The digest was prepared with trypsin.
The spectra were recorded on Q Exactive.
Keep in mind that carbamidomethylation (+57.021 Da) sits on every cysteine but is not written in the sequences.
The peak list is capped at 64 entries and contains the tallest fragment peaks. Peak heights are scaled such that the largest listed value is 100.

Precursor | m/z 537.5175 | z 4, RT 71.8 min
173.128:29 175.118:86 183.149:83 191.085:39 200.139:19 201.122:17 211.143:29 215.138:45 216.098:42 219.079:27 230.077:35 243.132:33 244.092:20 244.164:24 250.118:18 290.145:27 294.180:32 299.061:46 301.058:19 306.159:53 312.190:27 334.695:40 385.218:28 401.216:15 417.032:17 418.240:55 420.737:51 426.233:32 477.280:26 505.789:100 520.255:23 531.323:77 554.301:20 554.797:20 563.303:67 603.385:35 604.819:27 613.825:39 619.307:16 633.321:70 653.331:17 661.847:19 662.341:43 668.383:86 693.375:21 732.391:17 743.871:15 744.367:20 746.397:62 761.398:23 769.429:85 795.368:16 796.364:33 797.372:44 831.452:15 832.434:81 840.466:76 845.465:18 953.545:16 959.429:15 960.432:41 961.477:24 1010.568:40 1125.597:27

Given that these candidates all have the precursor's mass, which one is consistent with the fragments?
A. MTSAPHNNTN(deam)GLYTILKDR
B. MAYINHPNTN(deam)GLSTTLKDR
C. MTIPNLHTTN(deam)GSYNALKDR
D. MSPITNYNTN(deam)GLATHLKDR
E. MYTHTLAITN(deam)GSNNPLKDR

Select D (MSPITNYNTN(deam)GLATHLKDR). In terms of matched b and y ions, the counts are 4 for A, 4 for B, 4 for C, 18 for D and 4 for E.

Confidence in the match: 99%
Assignments: y1 = 175.118 | int PI-CO = 183.149 | a2 = 191.085 | int PI = 211.143 | int IT = 215.138 | int TN = 216.098 | b2 = 219.079 | y2 = 290.145 | int PIT-H2O = 294.180 | int PIT = 312.190 | y5 2+ = 334.695 | y6 2+ = 385.218 | y3-NH3 = 401.216 | y3 = 418.240 | y7 2+ = 420.737 | int PITN = 426.233 | y8 2+ = 477.280 | y9 2+ = 505.789 | y4 = 531.323 | y10-H2O 2+ = 554.301 | y10 2+ = 563.303 | y11-H2O 2+ = 604.819 | y11 2+ = 613.825 | y12-H2O 2+ = 661.847 | y12-NH3 2+ = 662.341 | y5 = 668.383 | y13-NH3 2+ = 743.871 | y13-NH3 2+ M+1 = 744.367 | y6 = 769.429 | y7 = 840.466 | y8 = 953.545 | y9 = 1010.568 | y10 = 1125.597